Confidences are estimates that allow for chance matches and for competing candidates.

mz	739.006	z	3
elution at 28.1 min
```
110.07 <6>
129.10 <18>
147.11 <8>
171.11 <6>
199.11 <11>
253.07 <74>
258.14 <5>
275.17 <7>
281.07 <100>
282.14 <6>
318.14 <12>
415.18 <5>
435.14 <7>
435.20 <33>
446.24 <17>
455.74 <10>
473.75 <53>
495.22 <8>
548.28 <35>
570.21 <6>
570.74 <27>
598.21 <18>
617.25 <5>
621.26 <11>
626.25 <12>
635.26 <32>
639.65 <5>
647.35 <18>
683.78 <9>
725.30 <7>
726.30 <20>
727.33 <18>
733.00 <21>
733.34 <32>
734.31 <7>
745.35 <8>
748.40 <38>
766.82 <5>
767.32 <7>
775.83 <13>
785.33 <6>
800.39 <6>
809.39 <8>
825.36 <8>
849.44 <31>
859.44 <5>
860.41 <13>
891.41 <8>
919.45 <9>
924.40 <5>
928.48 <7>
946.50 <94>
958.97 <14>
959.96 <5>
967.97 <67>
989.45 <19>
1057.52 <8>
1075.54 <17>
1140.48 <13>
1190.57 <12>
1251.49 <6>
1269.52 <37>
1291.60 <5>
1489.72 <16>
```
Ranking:
1) C[Pyro-carbamidomethyl]HPGYKPTTDEPTTVIC[Carbamidomethyl]QK - medium
What each peak is:
y1 147.11
y2 275.17
y3 435.20
y4 548.28
y5 647.35
y6 748.40
y7 849.44
y8 946.50
y8++ 473.75
y9 1075.54
y10 1190.57
y11 1291.60
y13 1489.72
y13++ 745.35
y14++ 809.39
y16++ 919.45
y17++ 967.97
b2 281.07
b4 435.14
b5 598.21
b6 726.30
b8 924.40
b10 1140.48
b10++ 570.74
b11 1269.52
b11++ 635.26
b12++ 683.78
b13++ 734.31
y1-H2O 129.10
y2-NH3 258.14
y8-H2O 928.48
y9-H2O 1057.52
y14-H2O++ 800.39
y17-H2O++ 958.97
b11-H2O 1251.49
b11-H2O++ 626.25
b13-H2O++ 725.30
b14-H2O++ 775.83
b15-H2O++ 825.36
a2 253.07
a5 570.21
prec-H2O+++ 733.00
prec-NH3+++ 733.34
PT-CO internal 171.11
PT internal 199.11
PGY internal 318.14
PTTD internal 415.18
PGYK internal 446.24
Imm-H 110.07

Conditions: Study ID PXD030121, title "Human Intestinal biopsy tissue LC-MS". This one is from Homo sapiens. Recorded for this sample: material: colon biopsy tissue; clinical group: severe ulcerative colitis; treatment: none (no infliximab history). The proteins had been digested by trypsin. Precursors were fragmented using HCD; instrument: Orbitrap Exploris 480.